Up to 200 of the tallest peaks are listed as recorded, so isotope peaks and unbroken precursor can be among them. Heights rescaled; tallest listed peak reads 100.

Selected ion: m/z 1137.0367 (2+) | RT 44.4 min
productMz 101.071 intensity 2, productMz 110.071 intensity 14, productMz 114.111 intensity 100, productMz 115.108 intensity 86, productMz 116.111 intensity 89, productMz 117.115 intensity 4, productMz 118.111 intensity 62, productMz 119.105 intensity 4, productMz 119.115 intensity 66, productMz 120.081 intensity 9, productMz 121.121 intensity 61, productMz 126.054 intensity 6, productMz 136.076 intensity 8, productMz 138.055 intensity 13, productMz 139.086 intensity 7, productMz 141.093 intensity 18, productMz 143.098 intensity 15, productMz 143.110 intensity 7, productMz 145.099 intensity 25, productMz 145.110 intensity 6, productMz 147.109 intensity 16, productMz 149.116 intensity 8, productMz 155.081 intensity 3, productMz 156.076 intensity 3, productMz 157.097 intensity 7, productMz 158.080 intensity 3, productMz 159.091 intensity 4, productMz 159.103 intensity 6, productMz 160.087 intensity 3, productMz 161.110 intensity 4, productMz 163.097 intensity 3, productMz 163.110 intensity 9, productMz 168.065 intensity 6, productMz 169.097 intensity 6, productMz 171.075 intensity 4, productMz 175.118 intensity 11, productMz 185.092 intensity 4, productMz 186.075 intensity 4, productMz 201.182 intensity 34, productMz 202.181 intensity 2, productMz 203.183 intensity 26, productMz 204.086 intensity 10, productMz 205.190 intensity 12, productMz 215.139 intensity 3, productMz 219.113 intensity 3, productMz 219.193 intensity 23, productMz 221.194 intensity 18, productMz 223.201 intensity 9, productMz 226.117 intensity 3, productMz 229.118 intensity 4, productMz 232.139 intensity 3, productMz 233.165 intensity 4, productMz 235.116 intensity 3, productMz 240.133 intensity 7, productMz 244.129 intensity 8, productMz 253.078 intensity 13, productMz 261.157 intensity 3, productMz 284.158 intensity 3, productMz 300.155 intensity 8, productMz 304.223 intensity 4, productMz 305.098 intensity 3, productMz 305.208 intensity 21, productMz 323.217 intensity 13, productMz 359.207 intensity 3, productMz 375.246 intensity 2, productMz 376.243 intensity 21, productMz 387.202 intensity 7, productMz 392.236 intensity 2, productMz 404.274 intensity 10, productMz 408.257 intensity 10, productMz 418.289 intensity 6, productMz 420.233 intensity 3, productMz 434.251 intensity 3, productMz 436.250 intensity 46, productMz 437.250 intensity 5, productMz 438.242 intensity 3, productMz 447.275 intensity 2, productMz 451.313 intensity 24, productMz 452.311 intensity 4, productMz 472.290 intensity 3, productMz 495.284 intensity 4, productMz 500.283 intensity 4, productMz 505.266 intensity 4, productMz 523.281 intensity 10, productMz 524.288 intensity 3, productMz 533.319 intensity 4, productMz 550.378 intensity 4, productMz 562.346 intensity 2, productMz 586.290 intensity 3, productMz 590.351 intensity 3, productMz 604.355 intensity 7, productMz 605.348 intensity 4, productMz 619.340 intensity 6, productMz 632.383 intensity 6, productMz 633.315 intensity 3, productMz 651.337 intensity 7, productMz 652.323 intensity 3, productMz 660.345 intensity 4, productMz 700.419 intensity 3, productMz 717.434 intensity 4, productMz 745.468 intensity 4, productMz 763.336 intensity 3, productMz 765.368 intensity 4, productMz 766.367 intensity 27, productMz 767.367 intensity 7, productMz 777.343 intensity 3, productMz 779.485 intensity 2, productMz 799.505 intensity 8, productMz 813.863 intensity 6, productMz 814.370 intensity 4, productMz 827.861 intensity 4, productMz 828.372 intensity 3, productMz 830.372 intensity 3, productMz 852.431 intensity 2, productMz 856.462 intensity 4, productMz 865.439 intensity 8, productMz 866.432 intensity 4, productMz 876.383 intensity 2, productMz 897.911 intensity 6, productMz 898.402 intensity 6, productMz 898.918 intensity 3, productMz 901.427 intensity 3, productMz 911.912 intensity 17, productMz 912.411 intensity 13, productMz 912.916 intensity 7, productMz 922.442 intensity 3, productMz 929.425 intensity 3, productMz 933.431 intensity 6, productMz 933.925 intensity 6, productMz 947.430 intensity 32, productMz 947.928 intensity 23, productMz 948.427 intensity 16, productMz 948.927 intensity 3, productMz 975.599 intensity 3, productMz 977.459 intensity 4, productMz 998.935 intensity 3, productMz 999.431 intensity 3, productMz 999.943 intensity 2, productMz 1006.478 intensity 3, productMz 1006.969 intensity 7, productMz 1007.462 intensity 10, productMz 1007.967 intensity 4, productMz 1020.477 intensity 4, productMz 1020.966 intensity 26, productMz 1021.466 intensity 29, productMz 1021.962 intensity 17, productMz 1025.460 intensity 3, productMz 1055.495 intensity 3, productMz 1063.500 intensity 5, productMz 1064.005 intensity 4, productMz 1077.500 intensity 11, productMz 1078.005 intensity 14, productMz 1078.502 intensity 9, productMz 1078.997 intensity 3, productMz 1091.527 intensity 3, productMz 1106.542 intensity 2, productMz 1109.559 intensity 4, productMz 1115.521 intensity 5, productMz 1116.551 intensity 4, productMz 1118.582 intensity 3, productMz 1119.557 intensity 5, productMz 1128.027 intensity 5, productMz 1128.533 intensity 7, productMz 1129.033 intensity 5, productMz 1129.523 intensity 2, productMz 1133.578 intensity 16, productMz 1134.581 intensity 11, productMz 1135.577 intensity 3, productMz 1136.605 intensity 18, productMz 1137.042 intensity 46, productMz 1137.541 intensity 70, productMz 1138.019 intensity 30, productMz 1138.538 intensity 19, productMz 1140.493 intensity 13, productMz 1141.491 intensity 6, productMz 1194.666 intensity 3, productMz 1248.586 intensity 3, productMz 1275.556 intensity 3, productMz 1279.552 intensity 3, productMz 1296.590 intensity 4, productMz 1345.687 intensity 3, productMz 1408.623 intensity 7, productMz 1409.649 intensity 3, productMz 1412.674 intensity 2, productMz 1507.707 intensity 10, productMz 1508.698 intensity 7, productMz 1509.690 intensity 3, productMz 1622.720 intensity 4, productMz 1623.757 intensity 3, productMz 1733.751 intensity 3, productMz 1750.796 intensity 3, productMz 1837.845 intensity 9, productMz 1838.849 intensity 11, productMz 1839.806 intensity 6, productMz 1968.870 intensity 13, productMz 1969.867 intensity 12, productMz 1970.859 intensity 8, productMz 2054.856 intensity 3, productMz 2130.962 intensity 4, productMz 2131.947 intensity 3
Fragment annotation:
  101.071 immonium Q
  114.111 reporter ion
  115.108 reporter ion
  116.111 reporter ion
  117.115 reporter ion
  118.111 reporter ion
  119.105 reporter ion
  119.115 reporter ion
  121.121 reporter ion
  215.139 y2-18
  240.133 int. PAA
  305.208 cleaved tag
  387.202 int. PAAF
  408.257 a1
  436.250 b1
  437.250 b1+i
  495.284 a2
  500.283 int. PAAFL
  505.266 b2-18
  523.281 b2
  524.288 b2+i
  619.340 y6
  651.337 b3
  766.367 b4
  767.367 b4+i
  777.343 b10^2
  827.861 b11^2
  865.439 b5
  876.383 b12^2
  911.912 b13^2
  912.411 b13^2+i
  912.916 b13^2+2i
  947.430 b14^2
  947.928 b14^2+i
  948.427 b14^2+2i
  948.927 b14^2+3i
  977.459 y9
  1020.966 b15^2
  1021.466 b15^2+i
  1021.962 b15^2+2i
  1025.460 b6
  1077.500 b16^2
  1078.005 b16^2+i
  1078.502 b16^2+2i
  1078.997 b16^2+3i
  1116.551 y10-17
  1128.027 precursor-18^2
  1128.533 precursor-18^2+i
  1129.033 precursor-18^2+2i
  1133.578 y10
  1134.581 y10+i
  1135.577 y10+2i
  1140.493 b7
  1141.491 b7+i
  1248.586 y11
  1279.552 b8-17
  1296.590 b8
  1408.623 y12
  1507.707 y13
  1508.698 y13+i
  1509.690 y13+2i
  1622.720 y14
  1733.751 b12-18
  1750.796 y15
  1837.845 y16
  1838.849 y16+i
Leading candidate: (itraq8)-MSQDVC(cam)DRPC(cam)TPAAFLT
Certainty: 99%
Formula: C88[13C]7H153N26[15N]O31S3
Precursor mass error: -0.2 ppm
Cleavages seen: 15 of 16
Protein's organism: Penaeus vannamei
Observed mass: 2272.059 Da
Order not fixed by the main ion series: P9-C10

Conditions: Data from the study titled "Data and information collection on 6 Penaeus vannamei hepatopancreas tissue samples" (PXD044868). The sample was sourced from Penaeus vannamei. Sample conditions: material: hepatopancreas; treatment: white spot syndrome virus infection; time: 12 h post infection. The peptides result from digestion with trypsin. Spectra from Q Exactive HF.